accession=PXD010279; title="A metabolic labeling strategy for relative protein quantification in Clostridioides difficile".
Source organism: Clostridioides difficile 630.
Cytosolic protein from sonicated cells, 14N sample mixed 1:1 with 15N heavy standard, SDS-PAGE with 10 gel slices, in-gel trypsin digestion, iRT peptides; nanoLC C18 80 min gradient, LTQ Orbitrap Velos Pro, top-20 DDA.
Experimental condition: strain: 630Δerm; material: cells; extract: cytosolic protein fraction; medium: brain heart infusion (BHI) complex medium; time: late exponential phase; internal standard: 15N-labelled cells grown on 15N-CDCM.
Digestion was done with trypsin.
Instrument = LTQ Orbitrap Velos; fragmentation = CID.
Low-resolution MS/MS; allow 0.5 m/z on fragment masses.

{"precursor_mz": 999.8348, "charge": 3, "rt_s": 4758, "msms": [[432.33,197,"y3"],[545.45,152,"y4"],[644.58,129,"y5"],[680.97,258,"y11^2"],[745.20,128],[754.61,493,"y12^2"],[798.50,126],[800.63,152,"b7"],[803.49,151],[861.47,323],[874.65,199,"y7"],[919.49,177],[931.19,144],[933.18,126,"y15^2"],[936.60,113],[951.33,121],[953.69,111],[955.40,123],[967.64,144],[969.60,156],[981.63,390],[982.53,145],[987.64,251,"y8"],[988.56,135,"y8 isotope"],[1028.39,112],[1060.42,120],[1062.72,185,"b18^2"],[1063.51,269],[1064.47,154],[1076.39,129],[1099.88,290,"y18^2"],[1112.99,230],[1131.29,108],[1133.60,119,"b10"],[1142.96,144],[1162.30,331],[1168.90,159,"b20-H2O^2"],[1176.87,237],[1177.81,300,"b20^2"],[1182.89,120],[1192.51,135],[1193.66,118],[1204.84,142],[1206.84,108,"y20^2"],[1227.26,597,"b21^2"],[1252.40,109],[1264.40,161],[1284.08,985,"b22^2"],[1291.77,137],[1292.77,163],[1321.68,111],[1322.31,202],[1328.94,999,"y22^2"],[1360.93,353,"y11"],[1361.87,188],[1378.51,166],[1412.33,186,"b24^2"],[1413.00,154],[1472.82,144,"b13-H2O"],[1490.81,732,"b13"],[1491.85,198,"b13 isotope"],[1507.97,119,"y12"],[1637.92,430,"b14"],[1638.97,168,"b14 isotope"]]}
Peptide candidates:
* DLLPFTISDMDLEFPFEITEVLQER (confidence 0.99)
Formula: C137H209N29O44S; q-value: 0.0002; Protein match: cysteine-S-conjugate beta-lyase (malY, Q184L6); Location: 29-53; Taxon: Clostridioides difficile; Precursor neutral mass: 2996.483 Da